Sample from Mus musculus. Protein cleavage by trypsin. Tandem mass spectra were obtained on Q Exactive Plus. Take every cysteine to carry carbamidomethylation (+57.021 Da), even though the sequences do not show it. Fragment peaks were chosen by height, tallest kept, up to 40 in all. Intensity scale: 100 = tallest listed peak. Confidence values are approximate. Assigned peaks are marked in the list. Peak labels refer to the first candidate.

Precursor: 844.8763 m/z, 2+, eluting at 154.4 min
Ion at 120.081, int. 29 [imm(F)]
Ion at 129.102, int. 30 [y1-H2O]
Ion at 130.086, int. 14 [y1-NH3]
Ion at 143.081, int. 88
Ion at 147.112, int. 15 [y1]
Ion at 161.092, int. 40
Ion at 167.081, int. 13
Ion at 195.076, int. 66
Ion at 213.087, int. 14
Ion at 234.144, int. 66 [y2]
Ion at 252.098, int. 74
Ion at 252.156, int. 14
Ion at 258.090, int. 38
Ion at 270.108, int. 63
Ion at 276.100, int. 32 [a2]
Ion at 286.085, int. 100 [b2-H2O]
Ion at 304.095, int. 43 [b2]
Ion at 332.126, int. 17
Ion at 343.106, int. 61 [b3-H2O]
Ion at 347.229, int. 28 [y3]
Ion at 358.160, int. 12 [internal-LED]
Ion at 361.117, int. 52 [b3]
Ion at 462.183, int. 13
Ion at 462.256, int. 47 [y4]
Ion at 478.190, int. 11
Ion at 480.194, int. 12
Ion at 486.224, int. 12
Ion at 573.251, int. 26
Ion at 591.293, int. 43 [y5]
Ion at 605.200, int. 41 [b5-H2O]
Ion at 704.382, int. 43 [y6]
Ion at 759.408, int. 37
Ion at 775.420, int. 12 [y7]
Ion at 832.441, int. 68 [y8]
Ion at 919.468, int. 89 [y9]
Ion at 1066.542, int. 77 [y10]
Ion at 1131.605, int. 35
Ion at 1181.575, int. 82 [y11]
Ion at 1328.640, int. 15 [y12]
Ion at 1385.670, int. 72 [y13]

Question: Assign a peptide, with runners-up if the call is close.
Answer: [Acetyl]-TCGFDFSGALEDISK (confidence 85%); or none of these (confidence 15%)

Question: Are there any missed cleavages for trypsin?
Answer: The peptide contains none.

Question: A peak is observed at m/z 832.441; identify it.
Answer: What appears at m/z 832.441 is y8, namely the last 8 residues (GALEDISK), charge 1+.